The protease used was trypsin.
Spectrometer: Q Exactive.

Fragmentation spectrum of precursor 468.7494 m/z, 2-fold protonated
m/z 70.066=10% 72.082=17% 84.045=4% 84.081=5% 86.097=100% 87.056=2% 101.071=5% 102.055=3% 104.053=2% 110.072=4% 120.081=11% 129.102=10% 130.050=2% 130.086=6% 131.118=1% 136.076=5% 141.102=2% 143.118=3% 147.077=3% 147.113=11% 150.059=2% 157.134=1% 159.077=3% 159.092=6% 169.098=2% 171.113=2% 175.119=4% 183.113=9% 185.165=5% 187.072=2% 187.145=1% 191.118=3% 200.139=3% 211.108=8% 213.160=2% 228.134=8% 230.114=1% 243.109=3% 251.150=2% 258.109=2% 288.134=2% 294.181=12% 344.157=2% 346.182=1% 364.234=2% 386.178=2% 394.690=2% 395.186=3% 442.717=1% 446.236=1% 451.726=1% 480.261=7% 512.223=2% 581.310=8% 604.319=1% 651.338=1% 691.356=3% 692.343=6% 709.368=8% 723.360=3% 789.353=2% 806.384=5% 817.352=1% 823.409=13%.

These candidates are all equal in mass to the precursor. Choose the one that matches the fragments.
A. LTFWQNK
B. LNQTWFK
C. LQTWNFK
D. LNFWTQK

Result: B, LNQTWFK. b and y ion matches: 2 for A, 7 for B, 3 for C and 4 for D.

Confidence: very strong
Identified fragments: 84.045 (immonium Q-NH3); 84.081 (immonium K-NH3); 86.097 (immonium L/I); 87.056 (immonium N); 101.071 (immonium Q); 120.081 (immonium F); 129.102 (y1-H2O); 130.086 (y1-NH3); 147.113 (y1); 159.092 (immonium W); 200.139 (a2); 211.108 (b2-NH3); 228.134 (b2); 230.114 (internal QT); 243.109 (internal NQ); 288.134 (internal TW); 294.181 (y2); 344.157 (internal NQT); 346.182 (y5-H2O²⁺); 480.261 (y3); 581.310 (y4); 691.356 (y5-H2O); 692.343 (y5-NH3); 709.368 (y5); 806.384 (y6-NH3); 823.409 (y6)